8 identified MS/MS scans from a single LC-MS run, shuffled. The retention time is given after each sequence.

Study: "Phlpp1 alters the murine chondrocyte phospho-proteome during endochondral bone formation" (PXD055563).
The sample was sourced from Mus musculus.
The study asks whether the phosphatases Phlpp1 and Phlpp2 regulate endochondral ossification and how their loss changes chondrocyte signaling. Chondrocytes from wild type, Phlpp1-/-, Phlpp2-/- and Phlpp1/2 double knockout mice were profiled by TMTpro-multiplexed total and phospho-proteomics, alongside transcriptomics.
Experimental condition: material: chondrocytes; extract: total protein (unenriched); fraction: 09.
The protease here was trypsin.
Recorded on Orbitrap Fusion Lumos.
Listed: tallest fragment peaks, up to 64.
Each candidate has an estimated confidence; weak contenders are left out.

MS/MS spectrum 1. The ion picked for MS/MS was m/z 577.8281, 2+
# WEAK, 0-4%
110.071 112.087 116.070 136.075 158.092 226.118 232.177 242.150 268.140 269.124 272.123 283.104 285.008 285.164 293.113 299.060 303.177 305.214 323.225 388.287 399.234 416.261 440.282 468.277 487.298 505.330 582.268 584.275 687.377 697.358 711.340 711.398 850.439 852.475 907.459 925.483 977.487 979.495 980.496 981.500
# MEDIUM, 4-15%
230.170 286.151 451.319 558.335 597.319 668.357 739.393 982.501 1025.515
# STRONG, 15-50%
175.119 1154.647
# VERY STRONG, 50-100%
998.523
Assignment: [+304.2071]-YEAAIQR [99%]
Peaks accounted for:
- immonium R-NH3, 112.087
- immonium Y, 136.075
- y(1)-NH3, 158.092
- y(1), 175.119
- int EAA, 272.123
- y(2)-H2O, 285.164
- y(2)-NH3, 286.151
- y(2), 303.177
- tag ion, 305.214
- y(3)-NH3, 399.234
- y(3), 416.261
- a(1), 440.282
- b(1), 468.277
- y(4), 487.298
- y(5), 558.335
- b(2), 597.319
- b(3), 668.357
- y(6), 687.377
- a(4), 711.398
- b(4), 739.393
- b(5), 852.475
- prec, 1154.647
Retention time: 47.4 min

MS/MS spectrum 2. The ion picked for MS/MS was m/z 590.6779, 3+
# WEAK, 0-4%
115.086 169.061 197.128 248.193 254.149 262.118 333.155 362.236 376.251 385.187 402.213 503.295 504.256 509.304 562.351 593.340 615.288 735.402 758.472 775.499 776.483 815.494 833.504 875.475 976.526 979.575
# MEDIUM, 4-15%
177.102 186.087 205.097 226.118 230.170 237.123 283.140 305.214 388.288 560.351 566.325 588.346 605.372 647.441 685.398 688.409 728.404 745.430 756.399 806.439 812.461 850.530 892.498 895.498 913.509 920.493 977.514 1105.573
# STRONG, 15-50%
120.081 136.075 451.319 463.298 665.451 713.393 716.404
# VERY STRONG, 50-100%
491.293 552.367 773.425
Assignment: [+304.2071]-WPQGFGQLTK[+304.2071] [99%]
Peaks accounted for:
- immonium F, 120.081
- int GF-CO, 177.102
- int QG, 186.087
- int GF, 205.097
- int PQ, 226.118
- int GFG, 262.118
- int PQG, 283.140
- tag ion, 305.214
- int QGF, 333.155
- y(1), 451.319
- a(1), 463.298
- b(1), 491.293
- y(2), 552.367
- a(2), 560.351
- b(2), 588.346
- int PQGFGQ, 615.288
- y(3)-H2O, 647.441
- y(3), 665.451
- a(3), 688.409
- b(3), 716.404
- a(4), 745.430
- b(4)-NH3, 756.399
- b(4), 773.425
- y(4)-H2O, 775.499
- y(4)-NH3, 776.483
- y(5)-NH3, 833.504
- y(5), 850.530
- a(5), 892.498
- b(5), 920.493
- b(6), 977.514
- b(7), 1105.573
Retention time: 97.0 min

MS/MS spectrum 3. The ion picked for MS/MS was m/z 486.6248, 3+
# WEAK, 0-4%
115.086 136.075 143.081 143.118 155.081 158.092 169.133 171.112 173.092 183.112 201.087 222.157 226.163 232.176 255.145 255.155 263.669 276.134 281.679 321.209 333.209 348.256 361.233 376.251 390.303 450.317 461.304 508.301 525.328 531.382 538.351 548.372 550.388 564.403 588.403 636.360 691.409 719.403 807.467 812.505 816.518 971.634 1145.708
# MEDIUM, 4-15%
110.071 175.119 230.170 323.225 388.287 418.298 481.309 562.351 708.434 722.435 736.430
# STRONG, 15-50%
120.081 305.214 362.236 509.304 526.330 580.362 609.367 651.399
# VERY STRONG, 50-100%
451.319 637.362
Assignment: [+304.2071]-GFQVAAEK[+304.2071] [99%]
Peaks accounted for:
- int AA-CO, 115.086
- immonium F, 120.081
- int AA, 143.081
- int VA-CO, 143.118
- int VA, 171.112
- int AE-CO, 173.092
- int AE, 201.087
- y(1)²⁺, 226.163
- int FQ, 276.134
- y(2)-H2O²⁺, 281.679
- tag ion, 305.214
- b(1), 362.236
- y(1), 451.319
- a(2), 481.309
- b(2), 509.304
- y(2)-H2O, 562.351
- y(2), 580.362
- a(3), 609.367
- b(3), 637.362
- y(3), 651.399
- a(4), 708.434
- b(4)-NH3, 719.403
- y(4), 722.435
- b(4), 736.430
- b(5), 807.467
Retention time: 66.4 min

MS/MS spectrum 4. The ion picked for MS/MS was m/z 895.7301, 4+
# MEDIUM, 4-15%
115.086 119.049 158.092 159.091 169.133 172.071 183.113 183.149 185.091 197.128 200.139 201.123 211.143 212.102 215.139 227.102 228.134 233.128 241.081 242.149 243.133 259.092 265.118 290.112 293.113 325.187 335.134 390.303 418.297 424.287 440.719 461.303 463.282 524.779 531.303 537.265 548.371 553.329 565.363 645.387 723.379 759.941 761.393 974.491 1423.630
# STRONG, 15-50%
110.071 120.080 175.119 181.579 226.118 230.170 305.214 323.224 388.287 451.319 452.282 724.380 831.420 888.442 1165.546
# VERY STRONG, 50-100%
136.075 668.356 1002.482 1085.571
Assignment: [+304.2071]-FTDYGNYEEVLLSNIK[+304.2071]PVQTEAWVR [99%]
Peaks accounted for:
- immonium F, 120.080
- immonium Y, 136.075
- y(1)-NH3, 158.092
- immonium W, 159.091
- int PV-CO, 169.133
- int GN, 172.071
- y(1), 175.119
- int LS-H2O, 183.113
- int PV, 197.128
- int NI-CO, 200.139
- int LS, 201.123
- int NI, 228.134
- int EE-H2O, 241.081
- int EE, 259.092
- int YE-CO, 265.118
- int YE, 293.113
- tag ion, 305.214
- int PVQ, 325.187
- int YGN, 335.134
- a(1), 424.287
- b(1), 452.282
- y(4), 531.303
- b(2), 553.329
- b(3), 668.356
- y(6), 761.393
- b(4), 831.420
- b(5), 888.442
- a(6), 974.491
- b(6), 1002.482
- y(9), 1085.571
- b(7), 1165.546
- b(9), 1423.630
Retention time: 118.4 min

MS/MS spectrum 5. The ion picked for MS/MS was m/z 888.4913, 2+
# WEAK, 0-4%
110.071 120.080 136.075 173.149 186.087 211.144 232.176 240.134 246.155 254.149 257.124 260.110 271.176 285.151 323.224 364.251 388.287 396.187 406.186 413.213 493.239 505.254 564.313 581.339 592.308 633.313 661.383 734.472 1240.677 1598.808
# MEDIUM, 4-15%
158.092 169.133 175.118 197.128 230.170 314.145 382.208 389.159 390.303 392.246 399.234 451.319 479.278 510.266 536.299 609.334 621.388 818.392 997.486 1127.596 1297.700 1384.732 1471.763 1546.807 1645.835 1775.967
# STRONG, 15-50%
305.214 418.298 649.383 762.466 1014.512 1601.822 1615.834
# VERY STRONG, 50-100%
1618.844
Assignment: [+304.2071]-SSGLLPVGQQVC[+57.0215]AR [99%]
Peaks accounted for:
- y(1)-NH3, 158.092
- y(1), 175.118
- y(2), 246.155
- int PVG, 254.149
- tag ion, 305.214
- int GQQ, 314.145
- a(1), 364.251
- int PVGQ, 382.208
- y(3)-NH3, 389.159
- b(1), 392.246
- y(3), 406.186
- int VGQQ, 413.213
- b(2), 479.278
- y(4), 505.254
- int PVGQQ, 510.266
- b(3), 536.299
- int PVGQQV, 609.334
- a(4), 621.388
- y(5), 633.313
- b(4), 649.383
- a(5), 734.472
- b(5), 762.466
- y(7), 818.392
- y(9)-NH3, 997.486
- y(9), 1014.512
- y(10), 1127.596
- y(11), 1240.677
- y(12), 1297.700
- y(13), 1384.732
- prec, 1775.967
Retention time: 74.4 min

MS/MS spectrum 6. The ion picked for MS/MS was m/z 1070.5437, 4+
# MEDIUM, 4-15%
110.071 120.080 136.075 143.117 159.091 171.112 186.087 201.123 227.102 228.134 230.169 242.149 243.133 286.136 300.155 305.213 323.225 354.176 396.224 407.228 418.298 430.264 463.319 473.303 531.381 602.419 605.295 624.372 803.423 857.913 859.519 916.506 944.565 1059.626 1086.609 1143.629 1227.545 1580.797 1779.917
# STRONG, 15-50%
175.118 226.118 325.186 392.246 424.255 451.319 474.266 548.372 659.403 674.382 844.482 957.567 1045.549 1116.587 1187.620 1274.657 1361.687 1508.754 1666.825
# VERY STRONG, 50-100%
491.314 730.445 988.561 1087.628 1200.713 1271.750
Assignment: [+304.2071]-SVPAANLEGNNSGDTALGLEAVDLSAFSSAAELESLGLER [99%]
Peaks accounted for:
- immonium F, 120.080
- int LG-CO, 143.117
- int LG, 171.112
- y(1), 175.118
- int AN, 186.087
- int LS, 201.123
- int NL, 228.134
- int ALG, 242.149
- int LE, 243.133
- int LEG, 300.155
- tag ion, 305.213
- int PAAN, 354.176
- b(1), 392.246
- a(2), 463.319
- b(2)-H2O, 473.303
- y(4), 474.266
- b(2), 491.314
- b(4), 659.403
- y(6), 674.382
- b(5), 730.445
- y(7), 803.423
- b(6), 844.482
- y(8), 916.506
- b(7), 957.567
- y(9), 1045.549
- b(8), 1086.609
- y(10), 1116.587
- b(9), 1143.629
- y(11), 1187.620
- y(12), 1274.657
- y(13), 1361.687
- y(14), 1508.754
- y(16), 1666.825
- y(17), 1779.917
Retention time: 129.2 min

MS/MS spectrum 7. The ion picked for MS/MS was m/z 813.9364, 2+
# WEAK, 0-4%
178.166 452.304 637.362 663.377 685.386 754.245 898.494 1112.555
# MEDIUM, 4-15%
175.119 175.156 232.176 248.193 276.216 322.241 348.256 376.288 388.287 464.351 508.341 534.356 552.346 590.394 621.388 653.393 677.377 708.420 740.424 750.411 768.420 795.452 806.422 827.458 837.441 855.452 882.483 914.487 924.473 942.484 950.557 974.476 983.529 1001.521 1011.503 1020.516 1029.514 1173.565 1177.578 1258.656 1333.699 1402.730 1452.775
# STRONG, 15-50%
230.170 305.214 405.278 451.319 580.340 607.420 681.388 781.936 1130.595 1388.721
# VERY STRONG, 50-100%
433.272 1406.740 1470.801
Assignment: [+304.2071]-QFTSSSSM[+15.9949]K[+304.2071] [99%]
Peaks accounted for:
- tag ion, 305.214
- a(1), 405.278
- b(1), 433.272
- y(1), 451.319
- y(2)-CH4SO, 534.356
- a(2), 552.346
- b(2), 580.340
- y(3)-CH4SO, 621.388
- a(3), 653.393
- b(3)-H2O, 663.377
- b(3), 681.388
- y(3), 685.386
- y(4)-CH4SO, 708.420
- a(4), 740.424
- b(4)-H2O, 750.411
- b(4), 768.420
- prec-CH4SO²⁺, 781.936
- y(5)-CH4SO, 795.452
- a(5), 827.458
- b(5)-H2O, 837.441
- b(5), 855.452
- y(6)-CH4SO, 882.483
- a(6), 914.487
- b(6)-H2O, 924.473
- b(6), 942.484
- y(7)-CH4SO, 983.529
- a(7), 1001.521
- b(7)-H2O, 1011.503
- b(7), 1029.514
- b(8)-CH4SO, 1112.555
- y(8)-CH4SO, 1130.595
- y(8)-NH3, 1177.578
Retention time: 47.1 min

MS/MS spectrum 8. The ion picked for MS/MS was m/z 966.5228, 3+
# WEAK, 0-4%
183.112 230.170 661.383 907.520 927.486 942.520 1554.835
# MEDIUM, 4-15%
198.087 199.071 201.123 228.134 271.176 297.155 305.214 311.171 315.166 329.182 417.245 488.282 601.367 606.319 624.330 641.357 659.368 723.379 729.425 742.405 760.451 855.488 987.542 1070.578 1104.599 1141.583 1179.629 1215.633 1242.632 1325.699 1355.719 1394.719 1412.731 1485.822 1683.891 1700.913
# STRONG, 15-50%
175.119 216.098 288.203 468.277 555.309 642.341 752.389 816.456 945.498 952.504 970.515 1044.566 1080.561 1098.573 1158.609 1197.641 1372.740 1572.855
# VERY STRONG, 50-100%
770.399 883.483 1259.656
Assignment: [+304.2071]-YSSQLSQVQSLITNVESQLAEIR [99%]
Peaks accounted for:
- y(1), 175.119
- int LS-H2O, 183.112
- int SQ-H2O, 198.087
- int LS, 201.123
- int SQ, 216.098
- int QV, 228.134
- y(2)-NH3, 271.176
- y(2), 288.203
- int SQV-H2O, 297.155
- tag ion, 305.214
- int SQL-H2O, 311.171
- int SQV, 315.166
- int SQL, 329.182
- y(3), 417.245
- b(1), 468.277
- y(4), 488.282
- b(2), 555.309
- y(5), 601.367
- b(3)-H2O, 624.330
- b(3), 642.341
- y(6), 729.425
- a(4), 742.405
- b(4)-H2O, 752.389
- b(4), 770.399
- y(7), 816.456
- a(5), 855.488
- b(5), 883.483
- y(8)-H2O, 927.486
- a(6), 942.520
- y(8), 945.498
- b(6)-H2O, 952.504
- b(6), 970.515
- y(9), 1044.566
- a(7), 1070.578
- b(7)-H2O, 1080.561
- b(7), 1098.573
- y(10)-NH3, 1141.583
- y(10), 1158.609
- b(8)-H2O, 1179.629
- b(8), 1197.641
- y(22)²⁺, 1215.633
- y(11)-NH3, 1242.632
- y(11), 1259.656
- b(9), 1325.699
- y(12)-NH3, 1355.719
- y(12), 1372.740
- b(10)-H2O, 1394.719
- b(10), 1412.731
- y(13), 1485.822
- y(14)-H2O, 1554.835
- y(14), 1572.855
- y(15)-NH3, 1683.891
- y(15), 1700.913
Retention time: 132.8 min